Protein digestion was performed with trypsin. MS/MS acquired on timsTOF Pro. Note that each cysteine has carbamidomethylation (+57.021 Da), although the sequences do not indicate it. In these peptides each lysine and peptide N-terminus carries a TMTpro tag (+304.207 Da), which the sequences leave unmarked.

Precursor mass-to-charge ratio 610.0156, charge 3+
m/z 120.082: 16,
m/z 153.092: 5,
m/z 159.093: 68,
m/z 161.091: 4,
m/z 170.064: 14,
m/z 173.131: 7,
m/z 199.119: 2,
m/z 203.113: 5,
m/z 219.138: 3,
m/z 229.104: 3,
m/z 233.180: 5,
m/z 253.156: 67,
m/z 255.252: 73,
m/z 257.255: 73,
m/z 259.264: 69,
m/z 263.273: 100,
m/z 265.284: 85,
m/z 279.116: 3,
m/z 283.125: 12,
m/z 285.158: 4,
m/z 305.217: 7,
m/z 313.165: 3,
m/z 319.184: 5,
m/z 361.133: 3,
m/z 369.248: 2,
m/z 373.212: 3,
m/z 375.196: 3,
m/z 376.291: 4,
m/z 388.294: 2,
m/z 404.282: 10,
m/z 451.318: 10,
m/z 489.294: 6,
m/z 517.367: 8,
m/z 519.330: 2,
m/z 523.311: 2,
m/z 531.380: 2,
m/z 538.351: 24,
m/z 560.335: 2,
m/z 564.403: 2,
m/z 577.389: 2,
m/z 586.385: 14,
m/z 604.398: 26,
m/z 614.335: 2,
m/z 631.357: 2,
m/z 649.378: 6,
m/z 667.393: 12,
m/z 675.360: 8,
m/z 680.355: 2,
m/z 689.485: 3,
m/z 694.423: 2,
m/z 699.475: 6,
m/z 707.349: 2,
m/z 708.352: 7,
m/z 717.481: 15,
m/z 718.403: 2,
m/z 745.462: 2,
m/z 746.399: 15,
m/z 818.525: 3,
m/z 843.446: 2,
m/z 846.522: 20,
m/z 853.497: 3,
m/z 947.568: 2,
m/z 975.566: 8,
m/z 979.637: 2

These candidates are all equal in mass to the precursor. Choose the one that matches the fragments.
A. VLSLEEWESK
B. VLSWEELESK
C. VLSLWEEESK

A - VLSLEEWESK. Count of matched b and y ions: 9 for A, 6 for B and 7 for C.

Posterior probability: 99%
Fragment matches: y(1) = 451.318, y(2) = 538.351, y(3) = 667.393, b(1) = 404.282, b(2) = 517.367, b(3) = 604.398, b(4) = 717.481, b(5) = 846.522, b(6) = 975.566, y(3)-H2O = 649.378, b(3)-H2O = 586.385, b(4)-H2O = 699.475, a(1) = 376.291, a(4) = 689.485, a(5) = 818.525, a(6) = 947.568, imm W = 159.093